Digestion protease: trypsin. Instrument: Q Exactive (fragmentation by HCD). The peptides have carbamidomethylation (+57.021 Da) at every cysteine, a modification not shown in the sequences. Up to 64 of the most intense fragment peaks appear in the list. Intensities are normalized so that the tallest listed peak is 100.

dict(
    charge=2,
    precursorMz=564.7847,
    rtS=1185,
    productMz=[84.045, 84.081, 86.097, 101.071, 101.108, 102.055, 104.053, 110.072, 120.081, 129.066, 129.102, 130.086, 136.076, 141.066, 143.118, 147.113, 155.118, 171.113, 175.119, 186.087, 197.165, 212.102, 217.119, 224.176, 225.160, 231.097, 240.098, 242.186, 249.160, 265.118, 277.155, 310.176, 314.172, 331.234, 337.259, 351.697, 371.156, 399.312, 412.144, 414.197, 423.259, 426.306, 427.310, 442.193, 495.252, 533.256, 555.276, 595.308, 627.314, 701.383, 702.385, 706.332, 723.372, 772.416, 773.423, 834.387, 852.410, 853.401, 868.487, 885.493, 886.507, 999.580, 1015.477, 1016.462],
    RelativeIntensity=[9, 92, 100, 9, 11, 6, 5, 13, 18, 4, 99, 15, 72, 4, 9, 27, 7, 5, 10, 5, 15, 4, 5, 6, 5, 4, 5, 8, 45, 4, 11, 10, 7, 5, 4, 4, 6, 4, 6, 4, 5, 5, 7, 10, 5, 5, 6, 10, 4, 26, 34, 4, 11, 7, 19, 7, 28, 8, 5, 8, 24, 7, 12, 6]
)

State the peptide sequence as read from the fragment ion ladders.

Precursor neutral mass is 1127.555 Da (m/z 564.7847, charge state 2+).

y series, reading in from the C-terminus, initial value water plus a proton (19.018):
y1 147.113: +128.095 = K
y2 310.176: +163.063 = Y
y3 423.259: +113.083 = L/I
y5 595.308: +172.049 = tentatively D + G, order unknown
y6 723.372: +128.064 = Q
y7 852.410: +129.038 = E
y8 1015.477: +163.067 = Y
Difference between MH+ and the last y ion: 113.09 = L/I

These singly charged ions give only part of the sequence: LYEQ<gap 172.049>LYK. Any L could be I.

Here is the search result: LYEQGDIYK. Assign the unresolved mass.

GD accounts for the 172.049 gap (calc. 172.048).
The peptide's calculated mass is 1127.550 Da.

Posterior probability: 0.99
Assignments: 84.045 [immonium E-H2O]; 84.081 [immonium K-NH3]; 86.097 [immonium L/I]; 101.071 [immonium Q]; 101.108 [immonium K]; 102.055 [immonium E]; 129.102 [y1-H2O]; 130.086 [y1-NH3]; 136.076 [immonium Y]; 147.113 [y1]; 249.160 [a2]; 277.155 [b2]; 310.176 [y2]; 414.197 [int. QGDI]; 423.259 [y3]; 595.308 [y5]; 723.372 [y6]; 852.410 [y7]; 1015.477 [y8]
Likely also present: KLLAPGTDAIK, charge 2, m/z 563.85; its peaks: 242.186 [b2]; 331.234 [y3]; 426.306 [b4]; 701.383 [y7]; 772.416 [y8]